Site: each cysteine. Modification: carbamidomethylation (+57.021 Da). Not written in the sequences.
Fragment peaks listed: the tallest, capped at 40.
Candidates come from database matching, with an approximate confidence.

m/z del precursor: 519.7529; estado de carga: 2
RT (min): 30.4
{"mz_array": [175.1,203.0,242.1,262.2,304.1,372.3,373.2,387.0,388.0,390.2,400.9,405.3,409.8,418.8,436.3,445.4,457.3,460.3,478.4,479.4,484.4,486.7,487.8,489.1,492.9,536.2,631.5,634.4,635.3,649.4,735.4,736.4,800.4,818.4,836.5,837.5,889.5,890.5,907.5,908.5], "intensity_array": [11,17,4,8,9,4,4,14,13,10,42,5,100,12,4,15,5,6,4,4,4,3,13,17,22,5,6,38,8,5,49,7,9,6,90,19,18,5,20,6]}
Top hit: MATTMIQS(+27.99)K
Match confidence: probable
Mods: formylation on S8; Intensity explained: 73%; Source protein: Inter-alpha-trypsin inhibitor heavy chain H2 (ITIH2, P19823); Protein positions: 85-93; Protein's organism: Homo sapiens; Neutral mass: 1037.491 Da
Peak assignments: 175.1 a2; 203.0 b2; 262.2 y2; 304.1 b3; 372.3 y3-H2O; 373.2 y3-NH3; 390.2 y3; 405.3 b4; 409.8 y7-H2O²⁺; 418.8 y7²⁺; 445.4 y8-H2O²⁺; 536.2 b5; 634.4 y5; 635.3 y5 13C; 649.4 b6; 735.4 y6; 736.4 y6 13C; 818.4 y7-H2O; 836.5 y7; 837.5 y7 13C; 889.5 y8-H2O; 907.5 y8; 908.5 y8 13C

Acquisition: Organism: Homo sapiens. Digestion of the proteins employed trypsin. Instrument = LTQ Orbitrap Velos; fragmentation = CID. Fragment masses are of low resolution, good to about 0.5 m/z.